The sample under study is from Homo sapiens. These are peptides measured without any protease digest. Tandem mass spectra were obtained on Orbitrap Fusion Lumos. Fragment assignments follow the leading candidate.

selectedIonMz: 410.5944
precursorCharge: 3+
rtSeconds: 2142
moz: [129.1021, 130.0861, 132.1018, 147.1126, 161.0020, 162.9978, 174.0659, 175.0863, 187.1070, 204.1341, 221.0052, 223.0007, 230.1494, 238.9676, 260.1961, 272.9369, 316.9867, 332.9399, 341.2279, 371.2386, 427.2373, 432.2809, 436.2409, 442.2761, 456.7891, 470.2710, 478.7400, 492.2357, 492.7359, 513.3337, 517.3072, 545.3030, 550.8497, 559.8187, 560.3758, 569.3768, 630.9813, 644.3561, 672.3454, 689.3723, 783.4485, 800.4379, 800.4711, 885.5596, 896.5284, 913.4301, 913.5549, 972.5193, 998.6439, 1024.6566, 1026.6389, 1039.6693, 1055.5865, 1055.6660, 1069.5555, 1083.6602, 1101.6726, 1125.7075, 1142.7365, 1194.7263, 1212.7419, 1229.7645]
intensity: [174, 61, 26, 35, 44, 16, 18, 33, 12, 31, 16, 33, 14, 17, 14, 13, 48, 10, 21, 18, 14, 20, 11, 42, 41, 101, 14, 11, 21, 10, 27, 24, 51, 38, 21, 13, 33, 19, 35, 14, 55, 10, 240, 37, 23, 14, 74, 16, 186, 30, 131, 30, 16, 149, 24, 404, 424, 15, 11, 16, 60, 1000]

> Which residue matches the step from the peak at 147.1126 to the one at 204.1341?
The step is 57.0215; glycine (G) has residue mass 57.0215 and matches it.

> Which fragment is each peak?
129.1021 -> y1-H2O, 130.0861 -> y1-NH3, 147.1126 -> y1, 187.1070 -> y2-NH3, 204.1341 -> y2, 517.3072 -> a5, 545.3030 -> b5, 569.3768 -> y5-NH3, 783.4485 -> b7-NH3, 800.4711 -> b7, 885.5596 -> a8, 896.5284 -> b8-NH3, 913.5549 -> b8, 998.6439 -> a9, 1024.6566 -> y9-NH3, 1026.6389 -> b9, 1055.6660 -> a10, 1083.6602 -> b10, 1125.7075 -> y10-NH3, 1142.7365 -> y10, 1229.7645 -> parent

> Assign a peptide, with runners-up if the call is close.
{"STRSIVRIIGK": "confident"}

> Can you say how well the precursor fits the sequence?
The error is -0.1 ppm relative to the theoretical m/z of 410.5945.

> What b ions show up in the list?
b5, b7, b8, b9 and b10.

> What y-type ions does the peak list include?
y1, y2 and y10.

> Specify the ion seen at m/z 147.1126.
m/z 147.1126 corresponds to y1, i.e. the last residue (K), charge 1+.